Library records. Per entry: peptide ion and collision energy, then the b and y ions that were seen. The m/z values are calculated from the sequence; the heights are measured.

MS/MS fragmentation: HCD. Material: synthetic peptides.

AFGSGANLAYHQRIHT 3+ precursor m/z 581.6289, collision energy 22
120.066 1% y1
219.113 16% b2
257.124 1% y2
276.134 3% b3
363.166 1% b4
370.208 1% y3
396.217 1% y6++
420.188 1% b5
477.749 1% y7++
491.225 1% b6
513.267 1% y8++
526.310 1% y4
569.809 1% y9++
605.268 1% b7
626.831 2% y10++
654.368 1% y5
662.349 2% y11++
690.860 11% y12++
734.376 12% y13++
743.881 1% b14++
762.887 100% y14++
789.389 1% b9
791.427 1% y6
836.421 3% y15++
954.490 1% y7
1025.528 1% y8
1138.612 1% y9
1252.655 1% y10

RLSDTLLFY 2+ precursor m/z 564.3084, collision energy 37
182.081 61% y1
270.192 3% b2
329.150 42% y2
472.251 30% b4
573.299 35% b5
686.383 100% b6
799.467 99% b7
946.536 9% b8

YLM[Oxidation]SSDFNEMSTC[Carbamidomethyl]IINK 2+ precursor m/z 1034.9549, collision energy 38
147.113 27% y1
261.156 100% y2
277.155 52% b2
374.240 47% y3
424.190 34% b3
487.324 20% y4
647.354 22% y5
713.281 4% b6
748.402 17% y6
835.434 28% y7
966.475 20% y8
1095.517 5% y9
1103.435 5% b9
1209.560 5% y10

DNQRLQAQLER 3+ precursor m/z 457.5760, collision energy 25
175.119 9% y1
209.126 2% y3++
230.077 14% b2
257.622 6% b4++
273.156 5% y4++
304.162 16% y2
308.674 6% y5++
314.164 6% b5++
358.136 1% b3
372.704 1% y6++
378.193 10% b6++
413.712 8% b7++
417.246 58% y3
429.246 1% y7++
477.741 1% b8++
507.296 35% y8++
514.237 13% b4
545.304 45% y4
571.325 100% y9++
616.341 76% y5
627.321 19% b5
628.347 10% y10++
744.400 13% y6
755.379 11% b6
826.417 6% b7
857.484 5% y7
954.475 2% b8